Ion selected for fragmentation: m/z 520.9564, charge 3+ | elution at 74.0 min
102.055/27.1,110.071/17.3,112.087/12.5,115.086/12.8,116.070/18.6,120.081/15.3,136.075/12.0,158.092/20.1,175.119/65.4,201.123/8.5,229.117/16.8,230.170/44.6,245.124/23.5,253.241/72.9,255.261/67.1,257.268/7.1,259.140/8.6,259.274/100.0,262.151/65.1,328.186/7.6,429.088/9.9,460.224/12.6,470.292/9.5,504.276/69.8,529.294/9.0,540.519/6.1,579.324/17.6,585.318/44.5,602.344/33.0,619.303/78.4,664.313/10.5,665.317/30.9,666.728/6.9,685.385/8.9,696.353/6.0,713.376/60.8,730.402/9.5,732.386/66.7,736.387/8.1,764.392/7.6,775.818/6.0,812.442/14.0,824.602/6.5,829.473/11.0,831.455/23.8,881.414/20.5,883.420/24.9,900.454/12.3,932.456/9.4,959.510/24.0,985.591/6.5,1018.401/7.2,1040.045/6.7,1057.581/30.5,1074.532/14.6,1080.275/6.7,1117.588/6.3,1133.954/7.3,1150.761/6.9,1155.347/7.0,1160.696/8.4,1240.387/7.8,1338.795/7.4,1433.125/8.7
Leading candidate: (tmt)-TRDQVIDLESR 99%
Chemical formula: C62[13C]4H114N19[15N]O23
Error: +0.2 ppm
Intensity explained: 56%
Bonds covered: 8 of 10
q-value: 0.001
Stretches of unproven order: T1-R2, L8-E9
Interpreted peaks:
ion	m/z
Imm-E	102.055
Imm-R-NH3	112.087
y1-NH3	158.092
y1	175.119
internal ID-CO	201.123
internal ID	229.117
tag ion	230.170
y2-NH3	245.124
y2	262.151
internal VID	328.186
b2-NH3	470.292
y4	504.276
b7²⁺	529.294
b3-NH3	585.318
b3	602.344
y5	619.303
b4-NH3	713.376
b4	730.402
y6	732.386
b5-NH3	812.442
b5	829.473
y7	831.455
y8	959.510
b7	1057.581
y9	1074.532

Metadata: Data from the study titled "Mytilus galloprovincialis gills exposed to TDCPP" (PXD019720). The sample analysed here came from Mytilus galloprovincialis. Sample conditions: run type: fraction series; material: gills; mixed conditions: control, solvent control (acetone) and TDCPP 10 µg/L at 7 and 28 days; extract: high pH reversed-phase peptide fraction; fraction: fraction 2. Digestion: trypsin. The mass spectrometer was LTQ Orbitrap Elite.